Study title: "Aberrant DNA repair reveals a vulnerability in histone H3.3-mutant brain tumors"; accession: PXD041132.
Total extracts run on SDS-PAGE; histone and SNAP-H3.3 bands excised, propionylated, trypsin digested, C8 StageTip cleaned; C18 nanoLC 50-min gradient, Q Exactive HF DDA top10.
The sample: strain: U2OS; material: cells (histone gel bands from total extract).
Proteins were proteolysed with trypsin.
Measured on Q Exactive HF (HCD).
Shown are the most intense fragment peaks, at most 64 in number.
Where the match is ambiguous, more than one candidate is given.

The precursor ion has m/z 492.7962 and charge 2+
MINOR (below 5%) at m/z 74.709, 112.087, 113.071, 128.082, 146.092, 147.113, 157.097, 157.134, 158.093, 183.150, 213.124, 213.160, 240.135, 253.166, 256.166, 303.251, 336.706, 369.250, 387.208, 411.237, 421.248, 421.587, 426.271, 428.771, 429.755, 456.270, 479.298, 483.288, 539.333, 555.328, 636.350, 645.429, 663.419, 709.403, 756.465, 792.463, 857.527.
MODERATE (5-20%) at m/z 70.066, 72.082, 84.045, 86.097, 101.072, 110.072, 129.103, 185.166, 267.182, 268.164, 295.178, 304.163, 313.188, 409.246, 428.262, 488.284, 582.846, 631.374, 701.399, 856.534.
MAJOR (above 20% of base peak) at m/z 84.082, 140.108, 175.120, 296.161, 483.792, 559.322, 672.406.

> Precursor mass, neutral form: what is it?
983.578 Da, obtained as 2 × (m/z − 1.00728).

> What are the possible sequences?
{"QK[+56.0262]LAK[+56.0262]ER": "90%"}

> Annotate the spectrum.
84.045 (Imm-E-H2O) | 86.097 (Imm-L/I) | 101.072 (a1) | 112.087 (Imm-R-NH3) | 158.093 (y1-NH3) | 175.120 (y1) | 256.166 (internal AK[+56.0262]) | 295.178 (b2-H2O) | 296.161 (b2-NH3) | 304.163 (y2) | 313.188 (b2) | 336.706 (y5++) | 369.250 (internal K[+56.0262]LA) | 409.246 (b3-NH3) | 426.271 (b3) | 428.771 (y6++) | 479.298 (b4-H2O) | 483.792 (prec-H2O++) | 488.284 (y3) | 559.322 (y4) | 663.419 (b5-H2O) | 672.406 (y5) | 792.463 (b6-H2O) | 856.534 (y6)

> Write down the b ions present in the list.
b2 and b3.

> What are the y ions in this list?
y1, y2, y3, y4, y5 and y6.

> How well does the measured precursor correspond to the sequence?
By calculation the m/z is 492.7955, which means an error of +1.5 ppm.

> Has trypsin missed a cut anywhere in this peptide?
There are none.